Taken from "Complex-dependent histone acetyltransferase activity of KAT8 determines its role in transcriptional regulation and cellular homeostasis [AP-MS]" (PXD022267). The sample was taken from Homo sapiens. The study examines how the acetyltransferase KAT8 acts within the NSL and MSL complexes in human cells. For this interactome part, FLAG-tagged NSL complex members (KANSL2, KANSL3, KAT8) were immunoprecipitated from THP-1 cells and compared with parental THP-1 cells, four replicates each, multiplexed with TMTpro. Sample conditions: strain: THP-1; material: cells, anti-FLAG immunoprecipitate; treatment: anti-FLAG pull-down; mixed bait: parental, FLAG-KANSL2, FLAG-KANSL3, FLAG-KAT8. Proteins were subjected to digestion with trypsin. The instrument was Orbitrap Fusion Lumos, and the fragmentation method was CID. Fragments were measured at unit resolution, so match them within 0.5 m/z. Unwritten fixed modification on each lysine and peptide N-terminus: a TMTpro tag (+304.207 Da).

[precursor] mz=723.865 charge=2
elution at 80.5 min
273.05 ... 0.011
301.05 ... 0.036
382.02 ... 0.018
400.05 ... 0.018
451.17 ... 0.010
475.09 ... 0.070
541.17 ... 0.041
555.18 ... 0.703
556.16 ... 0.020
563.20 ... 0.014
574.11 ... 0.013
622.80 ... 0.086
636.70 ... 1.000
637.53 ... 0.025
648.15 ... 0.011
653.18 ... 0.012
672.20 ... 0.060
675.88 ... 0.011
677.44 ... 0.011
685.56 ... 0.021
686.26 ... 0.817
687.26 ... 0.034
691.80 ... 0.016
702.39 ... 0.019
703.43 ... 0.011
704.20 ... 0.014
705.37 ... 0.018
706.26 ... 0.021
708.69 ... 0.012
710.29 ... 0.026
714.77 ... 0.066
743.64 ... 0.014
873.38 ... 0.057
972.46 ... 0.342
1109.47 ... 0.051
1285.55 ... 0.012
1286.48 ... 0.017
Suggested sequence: EEFYVHYVG
How sure: very high
Modifications: only the fixed ones | Formula: C63[13C]7H96N12[15N]2O19 | Monoisotopic mass: 1445.7152 Da | Backbone bonds with an ion: 7 of 8 | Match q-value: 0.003 | Organism: Homo sapiens | Peptide ends: one end was not made by the enzyme
What each peak is: y4 = 475.09; b6²⁺ = 555.18; b2 = 563.20; b7²⁺ = 636.70; b8²⁺ = 686.26; b3 = 710.29; parent-H2O²⁺ = 714.77; b4 = 873.38; b5 = 972.46; b6 = 1109.47